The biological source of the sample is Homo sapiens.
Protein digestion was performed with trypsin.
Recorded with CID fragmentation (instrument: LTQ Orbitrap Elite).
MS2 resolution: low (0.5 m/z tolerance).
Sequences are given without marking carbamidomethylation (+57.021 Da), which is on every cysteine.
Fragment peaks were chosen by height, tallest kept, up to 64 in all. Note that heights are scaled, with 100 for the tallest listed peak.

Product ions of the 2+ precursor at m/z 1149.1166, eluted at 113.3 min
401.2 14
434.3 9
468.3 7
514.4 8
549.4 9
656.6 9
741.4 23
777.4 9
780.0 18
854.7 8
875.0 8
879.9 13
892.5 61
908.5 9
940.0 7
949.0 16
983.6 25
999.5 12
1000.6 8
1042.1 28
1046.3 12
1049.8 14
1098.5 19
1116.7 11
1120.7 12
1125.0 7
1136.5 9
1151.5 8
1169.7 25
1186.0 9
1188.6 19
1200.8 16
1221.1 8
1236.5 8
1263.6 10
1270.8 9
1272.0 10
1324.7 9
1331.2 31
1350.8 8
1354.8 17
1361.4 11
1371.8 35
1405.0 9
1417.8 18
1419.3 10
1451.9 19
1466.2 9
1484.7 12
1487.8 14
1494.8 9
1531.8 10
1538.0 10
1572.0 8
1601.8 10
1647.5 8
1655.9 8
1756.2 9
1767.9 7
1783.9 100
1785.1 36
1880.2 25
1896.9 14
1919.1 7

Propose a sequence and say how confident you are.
{"TLWLPDSLTTWEIHGLSLSK": "near certain"}

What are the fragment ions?
401.2 b3; 434.3 y4; 514.4 b4; 741.4 y7; 854.7 y8; 892.5 y16 2+; 908.5 b8-H2O; 940.0 y17-H2O 2+; 949.0 y17 2+; 983.6 y9; 999.5 a9; 1042.1 y18 2+; 1098.5 y19 2+; 1151.5 y10-H2O; 1169.7 y10; 1270.8 y11; 1371.8 y12; 1484.7 y13; 1572.0 y14; 1783.9 y16; 1896.9 y17

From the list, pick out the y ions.
y4, y7, y8, y9, y10, y11, y12, y13, y14, y16, y17, y18 and y19.